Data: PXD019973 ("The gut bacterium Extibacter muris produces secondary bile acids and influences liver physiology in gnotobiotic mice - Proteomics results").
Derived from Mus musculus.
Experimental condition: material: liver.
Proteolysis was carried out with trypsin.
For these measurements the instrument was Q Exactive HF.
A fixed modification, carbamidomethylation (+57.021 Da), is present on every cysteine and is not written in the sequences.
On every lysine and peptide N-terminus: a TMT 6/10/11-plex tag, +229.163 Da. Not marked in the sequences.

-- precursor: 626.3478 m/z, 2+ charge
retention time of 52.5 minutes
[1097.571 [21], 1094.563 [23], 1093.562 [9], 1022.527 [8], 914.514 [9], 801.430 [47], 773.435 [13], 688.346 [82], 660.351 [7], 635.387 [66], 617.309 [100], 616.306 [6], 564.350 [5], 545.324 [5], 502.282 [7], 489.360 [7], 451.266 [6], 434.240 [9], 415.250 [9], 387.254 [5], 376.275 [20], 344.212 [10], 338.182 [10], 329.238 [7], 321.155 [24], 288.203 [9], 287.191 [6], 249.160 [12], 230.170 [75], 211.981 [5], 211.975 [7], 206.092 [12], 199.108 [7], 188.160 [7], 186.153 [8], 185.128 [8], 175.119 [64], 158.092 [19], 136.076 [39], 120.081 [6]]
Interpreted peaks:
| m/z | ion |
|---|---|
| 175.12 | y(1) |
| 338.18 | y(2) |
| 451.27 | y(3) |
| 564.35 | y(4) |
| 635.39 | y(5) |
| 287.19 | b(1) |
| 344.21 | b(2) |
| 415.25 | b(3) |
| 502.28 | b(4) |
| 617.31 | b(5) |
| 688.35 | b(6) |
| 801.43 | b(7) |
| 914.51 | b(8) |
| 158.09 | y(1)-NH3 |
| 321.16 | y(2)-NH3 |
| 434.24 | y(3)-NH3 |
| 387.25 | a(3) |
| 660.35 | a(6) |
| 773.44 | a(7) |
| 185.13 | internal AL |
| 136.08 | imm(Y) |
| 230.17 | whole tag |
Peptide: GGASDALLYR [0.99]
Modifications: only the fixed ones | Molecular formula: C52[13C]4H91N14[15N]O17 | Monoisotopic mass: 1250.6822 Da | Mass error: -0.9 ppm | Cleavages seen: 9 of 9 | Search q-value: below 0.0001 | Protein: Cytochrome c oxidase subunit 7A2, mitochondrial (Cox7a2, P48771) | Measured neutral mass: 1250.681 Da | Order not fixed by the main ion series: none